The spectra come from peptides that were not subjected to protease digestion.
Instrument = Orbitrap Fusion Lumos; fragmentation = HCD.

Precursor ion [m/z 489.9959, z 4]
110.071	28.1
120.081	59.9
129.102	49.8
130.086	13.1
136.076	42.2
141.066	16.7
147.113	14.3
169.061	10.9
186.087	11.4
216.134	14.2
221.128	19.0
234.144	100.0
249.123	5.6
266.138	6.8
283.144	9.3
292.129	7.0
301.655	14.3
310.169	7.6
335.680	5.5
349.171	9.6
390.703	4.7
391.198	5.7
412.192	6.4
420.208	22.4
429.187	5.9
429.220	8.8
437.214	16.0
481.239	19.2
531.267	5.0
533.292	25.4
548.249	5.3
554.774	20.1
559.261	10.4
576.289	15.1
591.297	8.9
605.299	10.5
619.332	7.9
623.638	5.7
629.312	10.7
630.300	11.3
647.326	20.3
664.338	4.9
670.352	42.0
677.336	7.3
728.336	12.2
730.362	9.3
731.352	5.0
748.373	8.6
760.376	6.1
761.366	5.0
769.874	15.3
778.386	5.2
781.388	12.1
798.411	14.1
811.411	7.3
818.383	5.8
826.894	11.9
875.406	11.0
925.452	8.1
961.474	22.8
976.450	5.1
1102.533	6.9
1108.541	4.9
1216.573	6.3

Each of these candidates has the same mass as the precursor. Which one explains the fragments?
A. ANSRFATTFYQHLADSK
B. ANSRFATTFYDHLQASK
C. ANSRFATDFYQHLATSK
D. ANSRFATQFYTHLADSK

A fits best. Matches among the b and y ions: 20 for A, 16 for B, 10 for C and 15 for D.

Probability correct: 0.99
Assigned peaks: 110.071 = immonium H; 120.081 = immonium F; 129.102 = y1-H2O; 130.086 = y1-NH3; 136.076 = immonium Y; 147.113 = y1; 169.061 = b2-NH3; 186.087 = b2; 216.134 = y2-H2O; 221.128 = int(TF-CO); 234.144 = y2; 249.123 = int(TF); 292.129 = int(YQ); 335.680 = y6^2; 349.171 = y3; 390.703 = y7-H2O^2; 391.198 = y7-NH3^2; 412.192 = b4-NH3; 420.208 = y4; 429.187 = int(YQH); 429.220 = b4; 437.214 = int(HLAD); 481.239 = y8^2; 533.292 = y5; 554.774 = y9^2; 559.261 = b5-NH3; 576.289 = b5; 591.297 = y15^3; 605.299 = y10^2; 619.332 = a6; 629.312 = y16^3; 630.300 = b6-NH3; 647.326 = b6; 670.352 = y6; 730.362 = b7-H2O; 731.352 = b7-NH3; 748.373 = b7; 760.376 = b13-H2O^2; 781.388 = y7-NH3; 798.411 = y7; 961.474 = y8; 1108.541 = y9